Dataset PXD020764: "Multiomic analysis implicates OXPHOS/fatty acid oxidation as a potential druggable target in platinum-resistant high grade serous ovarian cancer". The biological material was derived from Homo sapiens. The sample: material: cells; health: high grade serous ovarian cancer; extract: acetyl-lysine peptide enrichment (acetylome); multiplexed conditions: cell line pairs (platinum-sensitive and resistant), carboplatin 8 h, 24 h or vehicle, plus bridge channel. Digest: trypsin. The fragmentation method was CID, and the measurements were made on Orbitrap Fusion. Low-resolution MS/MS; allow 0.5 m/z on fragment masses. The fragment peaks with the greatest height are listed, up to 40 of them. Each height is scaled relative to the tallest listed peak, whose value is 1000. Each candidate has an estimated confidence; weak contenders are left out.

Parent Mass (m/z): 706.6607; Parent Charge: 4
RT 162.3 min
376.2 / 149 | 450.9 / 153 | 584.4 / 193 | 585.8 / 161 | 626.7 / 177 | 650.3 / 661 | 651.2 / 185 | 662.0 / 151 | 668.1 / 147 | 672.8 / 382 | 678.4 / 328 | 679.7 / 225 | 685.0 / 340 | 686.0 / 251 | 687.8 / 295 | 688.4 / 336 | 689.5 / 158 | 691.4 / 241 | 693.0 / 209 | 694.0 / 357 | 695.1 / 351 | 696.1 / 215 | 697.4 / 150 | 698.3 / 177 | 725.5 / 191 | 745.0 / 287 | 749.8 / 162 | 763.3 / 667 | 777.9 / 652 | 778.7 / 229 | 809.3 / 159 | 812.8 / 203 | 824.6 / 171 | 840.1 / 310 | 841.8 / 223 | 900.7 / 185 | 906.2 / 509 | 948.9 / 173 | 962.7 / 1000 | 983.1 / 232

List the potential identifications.
(tmt)-LIQQFLTLRPDQQLHIFNTLR [99%]

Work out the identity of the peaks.
450.9 -> y7²⁺ | 584.4 -> b3 | 650.3 -> y5 | 651.2 -> y5+i | 687.8 -> b15³⁺ | 693.0 -> y11²⁺ | 725.5 -> b16³⁺ | 763.3 -> y6 | 777.9 -> b11²⁺ | 841.8 -> b12²⁺ | 900.7 -> y7 | 906.2 -> b13²⁺ | 962.7 -> b14²⁺ | 983.1 -> y16²⁺

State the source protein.
Phosphatidate cytidylyltransferase 2 (CDS2, O95674), residues 409 to 429.